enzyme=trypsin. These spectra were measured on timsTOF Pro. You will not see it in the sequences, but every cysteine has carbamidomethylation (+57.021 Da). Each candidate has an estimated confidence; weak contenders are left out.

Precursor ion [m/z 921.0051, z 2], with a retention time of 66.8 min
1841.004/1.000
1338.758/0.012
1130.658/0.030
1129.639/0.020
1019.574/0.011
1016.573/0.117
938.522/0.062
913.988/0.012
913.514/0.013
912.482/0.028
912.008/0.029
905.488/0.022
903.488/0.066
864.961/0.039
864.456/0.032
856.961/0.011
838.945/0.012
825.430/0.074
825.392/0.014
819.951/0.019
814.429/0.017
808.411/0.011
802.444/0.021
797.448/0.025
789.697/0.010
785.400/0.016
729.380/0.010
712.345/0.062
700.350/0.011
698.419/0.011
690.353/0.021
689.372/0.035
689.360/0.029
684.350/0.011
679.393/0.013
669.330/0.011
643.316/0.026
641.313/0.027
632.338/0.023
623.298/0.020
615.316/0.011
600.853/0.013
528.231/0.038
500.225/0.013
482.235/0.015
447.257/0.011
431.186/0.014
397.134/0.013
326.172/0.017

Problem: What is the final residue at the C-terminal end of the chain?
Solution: Lysine (K).

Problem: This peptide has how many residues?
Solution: The peptide has 18 residues.

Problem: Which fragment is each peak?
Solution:
ion	m/z
y4	447.257
y6 +QG	632.338
y7 +G	689.360
y8 +I	802.444
y9 +T	903.488
y10 +I	1016.573
y12++ +AI	600.853
y17++	864.456
b3 +LPD	326.172
b5 +SD	528.231
b6 +L	641.313
b7 +A	712.345
b8 +I	825.430
b9 +I	938.522
y6-NH3	615.316
b6-H2O	623.298
b17-H2O++	838.945
precursor-H2O++	912.008
precursor	1841.004
y17++ 13C	864.961

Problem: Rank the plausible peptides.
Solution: LPDSDLAIITIGQGKDGK, probability 0.99